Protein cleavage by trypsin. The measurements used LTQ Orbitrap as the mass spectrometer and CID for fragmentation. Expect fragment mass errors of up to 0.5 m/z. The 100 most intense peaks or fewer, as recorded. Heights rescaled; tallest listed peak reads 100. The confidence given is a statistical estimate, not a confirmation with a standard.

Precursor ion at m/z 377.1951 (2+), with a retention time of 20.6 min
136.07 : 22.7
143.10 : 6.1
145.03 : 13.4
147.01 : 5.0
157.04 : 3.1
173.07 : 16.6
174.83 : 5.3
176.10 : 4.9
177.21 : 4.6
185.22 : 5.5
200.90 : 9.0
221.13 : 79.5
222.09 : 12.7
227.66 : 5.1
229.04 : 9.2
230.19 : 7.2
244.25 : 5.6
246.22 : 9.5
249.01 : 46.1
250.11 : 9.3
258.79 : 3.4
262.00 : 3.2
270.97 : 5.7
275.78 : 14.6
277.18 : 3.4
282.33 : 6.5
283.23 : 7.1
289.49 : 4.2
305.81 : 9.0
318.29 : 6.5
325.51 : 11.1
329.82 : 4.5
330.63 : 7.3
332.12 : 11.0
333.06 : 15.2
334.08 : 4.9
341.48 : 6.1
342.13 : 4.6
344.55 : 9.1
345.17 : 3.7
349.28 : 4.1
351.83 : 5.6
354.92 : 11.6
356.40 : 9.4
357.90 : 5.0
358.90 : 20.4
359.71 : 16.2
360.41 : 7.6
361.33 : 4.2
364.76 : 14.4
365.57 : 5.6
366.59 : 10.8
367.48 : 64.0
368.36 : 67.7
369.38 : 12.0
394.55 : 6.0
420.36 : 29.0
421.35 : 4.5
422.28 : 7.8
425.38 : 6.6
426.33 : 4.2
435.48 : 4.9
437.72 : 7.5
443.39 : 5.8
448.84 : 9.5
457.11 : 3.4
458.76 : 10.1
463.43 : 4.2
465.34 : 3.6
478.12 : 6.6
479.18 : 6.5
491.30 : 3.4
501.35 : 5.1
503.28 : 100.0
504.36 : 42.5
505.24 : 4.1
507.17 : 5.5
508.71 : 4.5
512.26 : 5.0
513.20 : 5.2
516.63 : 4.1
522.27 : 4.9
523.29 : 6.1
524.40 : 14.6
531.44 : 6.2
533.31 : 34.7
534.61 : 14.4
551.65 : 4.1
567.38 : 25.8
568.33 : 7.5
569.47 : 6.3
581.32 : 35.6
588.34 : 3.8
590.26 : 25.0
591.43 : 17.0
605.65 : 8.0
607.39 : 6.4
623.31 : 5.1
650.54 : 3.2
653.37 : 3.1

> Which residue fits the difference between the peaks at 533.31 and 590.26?
The step is 56.95; glycine (G) has residue mass 57.02 and matches it.

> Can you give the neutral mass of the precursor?
That works out to 752.376 Da: (m/z − 1.00728) × 2.

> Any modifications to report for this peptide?
No modifications to list.

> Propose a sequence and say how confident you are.
- YGISGEK (prob. 98%)

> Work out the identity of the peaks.
147.01 y(1)
333.06 y(3)
420.36 y(4)
533.31 y(5)
590.26 y(6)
221.13 b(2)
478.12 b(5)
607.39 b(6)
368.36 prec-H2O 2+

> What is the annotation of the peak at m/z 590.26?
Ion y(6) is the peak at m/z 590.26: the last 6 residues (GISGEK), charge 1+.

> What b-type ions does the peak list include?
b2, b5 and b6.

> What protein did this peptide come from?
Chloride channel CLIC-like protein 1 (CLCC1, Q96S66), residues 46 to 52.